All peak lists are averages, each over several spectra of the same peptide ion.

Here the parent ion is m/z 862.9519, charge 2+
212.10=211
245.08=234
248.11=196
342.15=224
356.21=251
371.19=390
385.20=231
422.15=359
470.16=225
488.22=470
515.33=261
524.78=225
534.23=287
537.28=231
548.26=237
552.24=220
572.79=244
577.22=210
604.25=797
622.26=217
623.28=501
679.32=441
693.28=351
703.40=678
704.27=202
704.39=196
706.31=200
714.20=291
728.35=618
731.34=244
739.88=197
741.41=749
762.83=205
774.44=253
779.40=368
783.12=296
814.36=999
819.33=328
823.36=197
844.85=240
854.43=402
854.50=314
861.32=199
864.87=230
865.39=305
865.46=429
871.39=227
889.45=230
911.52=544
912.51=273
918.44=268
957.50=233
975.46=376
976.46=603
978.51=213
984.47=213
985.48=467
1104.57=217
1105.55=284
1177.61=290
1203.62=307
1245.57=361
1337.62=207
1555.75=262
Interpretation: AVVYDEHGLPEQVLR
Certainty: 0.99
Close rivals: none close
Molecular formula: C77H121N21O24
Explained intensity: 25%
Bond coverage: 7 of 14
Residues the ladder does not order: A1-V3, Y4-D5, P10-E11, Q12-R15
What each peak is:
mz,ion
515.33,y4
741.41,y6 +PE
854.50,y7 +L
911.52,y8 +G
524.78,y9²⁺ +H
1177.61,y10 +E
728.35,y12²⁺ +YD
548.26,b5
814.36,b7 +EH
871.39,b8 +G
984.47,b9 +L
854.43,precursor-NH3²⁺

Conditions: Sample origin: Zea mays. Fragmentation by CID.